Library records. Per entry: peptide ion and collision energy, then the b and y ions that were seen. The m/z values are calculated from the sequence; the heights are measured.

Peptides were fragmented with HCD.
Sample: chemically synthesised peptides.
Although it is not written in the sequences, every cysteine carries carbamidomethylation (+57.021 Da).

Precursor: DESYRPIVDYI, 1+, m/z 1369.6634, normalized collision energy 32
    245.077 30 (b2)
    332.109 70 (b3)
    495.172 22 (b4)
    651.273 279 (b5)
    719.397 87 (y6)
    960.479 136 (b8)
    1075.505 1000 (b9)
    1125.594 146 (y9)
    1238.569 26 (b10)
    1254.636 290 (y10)

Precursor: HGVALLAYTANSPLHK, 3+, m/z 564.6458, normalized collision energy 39
    147.113 1000 (y1)
    195.088 249 (b2)
    284.172 488 (y2)
    296.184 90 (b6^2+)
    365.193 311 (b4)
    434.238 108 (y8^2+)
    478.277 678 (b5)
    494.309 318 (y4)
    556.298 128 (b11^2+)
    581.341 171 (y5)
    591.361 492 (b6)
    662.398 568 (b7)
    766.421 233 (y7)
    867.468 238 (y8)
    1030.532 120 (y9)

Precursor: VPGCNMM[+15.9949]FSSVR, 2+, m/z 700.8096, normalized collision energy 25
    175.119 41 (y1)
    197.128 36 (b2)
    414.181 11 (b4)
    448.251 39 (y4)
    595.320 40 (y5)
    602.749 39 (y10^2+)
    651.275 1000 (y11^2+)
    873.396 14 (y7)
    987.439 27 (y8)
    1147.469 9 (y9)
    1204.491 98 (y10)

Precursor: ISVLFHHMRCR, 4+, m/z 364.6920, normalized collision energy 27
    175.119 132 (y1)
    201.123 42 (b2)
    299.475 39 (y6^3+)
    300.192 18 (b3)
    348.497 18 (y7^3+)
    380.179 101 (y5^2+)
    386.192 93 (y8^3+)
    419.215 16 (y9^3+)
    448.225 32 (y10^3+)
    448.708 230 (y6^2+)
    491.251 13 (y3)
    522.242 494 (y7^2+)
    578.784 1000 (y8^2+)
    628.319 37 (y9^2+)
    759.350 16 (y5)

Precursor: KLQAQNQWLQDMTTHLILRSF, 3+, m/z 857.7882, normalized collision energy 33
    166.086 251 (y1)
    242.186 206 (b2)
    253.118 61 (y2)
    342.195 137 (b6^2+)
    370.245 393 (b3)
    406.225 111 (b7^2+)
    409.219 336 (y3)
    441.282 153 (b4)
    443.269 464 (y7^2+)
    493.793 158 (y8^2+)
    499.264 153 (b8^2+)
    522.303 634 (y4)
    544.317 164 (y9^2+)
    555.806 68 (b9^2+)
    569.341 174 (b5)
    609.837 263 (y10^2+)
    619.836 59 (b10^2+)
    635.388 957 (y5)
    667.350 222 (y11^2+)
    677.349 103 (b11^2+)
    683.383 182 (b6)
    731.380 183 (y12^2+)
    748.472 1000 (y6)
    787.922 304 (y13^2+)
    793.393 78 (b13^2+)
    811.442 670 (b7)
    880.961 229 (y14^2+)
    885.531 732 (y7)
    912.446 70 (b15^2+)
    944.991 76 (y15^2+)
    986.578 562 (y8)
    997.521 398 (b8)
    1002.012 126 (y16^2+)
    1025.531 68 (b17^2+)
    1066.041 66 (y17^2+)
    1087.626 493 (y9)
    1101.560 132 (y18^2+)
    1110.605 228 (b9)
    1218.666 280 (y10)
    1222.131 54 (y20^2+)
    1333.693 342 (y11)
    1353.691 65 (b11)
    1461.752 140 (y12)

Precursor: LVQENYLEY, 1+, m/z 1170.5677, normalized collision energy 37
    182.081 128 (y1)
    213.160 805 (b2)
    311.124 28 (y2)
    341.218 1000 (b3)
    470.261 455 (b4)
    584.304 149 (b5)
    747.367 208 (b6)

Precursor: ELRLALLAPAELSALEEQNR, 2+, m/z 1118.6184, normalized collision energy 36
    175.119 578 (y1)
    243.134 124 (b2)
    289.162 79 (y2)
    399.235 377 (b3)
    417.220 496 (y3)
    512.319 64 (b4)
    546.263 552 (y4)
    583.356 117 (b5)
    675.306 102 (y5)
    696.440 183 (b6)
    788.390 76 (y6)
    809.524 302 (b7)
    859.427 80 (y7)
    880.561 737 (b8)
    946.459 155 (y8)
    997.555 98 (y18^2+)
    1048.651 143 (b10)
    1054.097 758 (y19^2+)
    1059.543 388 (y9)
    1177.694 350 (b11)
    1188.585 109 (y10)
    1259.623 82 (y11)
    1290.778 82 (b12)
    1356.675 1000 (y12)
    1427.713 639 (y13)
    1448.847 159 (b14)
    1540.797 273 (y14)
    1653.881 175 (y15)
    1690.974 132 (b16)
    1724.918 96 (y16)
    1820.016 79 (b17)
    1838.002 155 (y17)

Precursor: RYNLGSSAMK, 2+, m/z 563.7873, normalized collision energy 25
    147.113 807 (y1)
    278.153 490 (y2)
    302.664 25 (b5^2+)
    320.172 18 (b2)
    349.190 109 (y3)
    389.696 21 (b7^2+)
    425.214 48 (b8^2+)
    434.215 40 (b3)
    436.222 69 (y4)
    523.254 28 (y5)
    547.299 72 (b4)
    580.276 84 (y6)
    604.320 68 (b5)
    691.352 87 (b6)
    693.360 26 (y7)
    778.384 192 (b7)
    807.403 22 (y8)
    849.421 1000 (b8)
    970.466 54 (y9)
    980.462 994 (b9)

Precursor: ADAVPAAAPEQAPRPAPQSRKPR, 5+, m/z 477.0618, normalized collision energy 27
    175.119 2 (y1)
    186.127 5 (y4^3+)
    187.071 25 (b2)
    258.108 55 (b3)
    357.177 54 (b4)
    430.590 2 (y11^3+)
    454.230 18 (b5)
    496.955 49 (y13^3+)
    518.804 6 (y9^2+)
    525.267 49 (b6)
    539.969 60 (y14^3+)
    572.320 1000 (y15^3+)
    595.999 122 (y16^3+)
    619.678 144 (y17^3+)
    643.357 51 (y18^3+)
    667.341 7 (b8)
    675.708 34 (y19^3+)
    744.929 3 (y13^2+)
    857.977 5 (y15^2+)

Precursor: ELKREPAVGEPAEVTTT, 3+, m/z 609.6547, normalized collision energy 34
    120.066 399 (y1)
    221.113 602 (y2)
    243.134 46 (b2)
    322.161 68 (y3)
    377.216 12 (b6^2+)
    412.735 30 (b7^2+)
    462.269 55 (b8^2+)
    490.780 50 (b9^2+)
    527.330 48 (b4)
    555.301 671 (b10^2+)
    603.828 292 (b11^2+)
    639.346 749 (b12^2+)
    656.373 125 (b5)
    703.867 1000 (b13^2+)
    753.402 132 (b14^2+)
    803.925 37 (b15^2+)
    824.462 180 (b7)
    923.531 262 (b8)
    980.552 140 (b9)
    1109.595 835 (b10)
    1277.685 40 (b12)
    1406.727 74 (b13)

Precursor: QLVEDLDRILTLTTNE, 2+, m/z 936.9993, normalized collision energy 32
    148.060 59 (y1)
    242.150 529 (b2)
    262.103 1000 (y2)
    341.218 337 (b3)
    363.151 388 (y3)
    464.199 385 (y4)
    470.261 56 (b4)
    485.254 44 (b8^2+)
    541.796 95 (b9^2+)
    577.283 76 (y5)
    585.288 54 (b5)
    588.317 11 (y10^2+)
    598.338 81 (b10^2+)
    648.862 148 (b11^2+)
    678.330 81 (y6)
    705.404 10 (b12^2+)
    755.927 39 (b13^2+)
    791.415 28 (y7)
    969.500 170 (b8)
    1060.600 92 (y9)
    1082.584 190 (b9)
    1175.627 117 (y10)
    1195.668 530 (b10)
    1288.711 102 (y11)
    1296.716 303 (b11)
    1403.738 110 (y12)
    1409.800 403 (b12)
    1510.848 153 (b13)
    1532.780 171 (y13)
    1611.895 45 (b14)
    1631.849 143 (y14)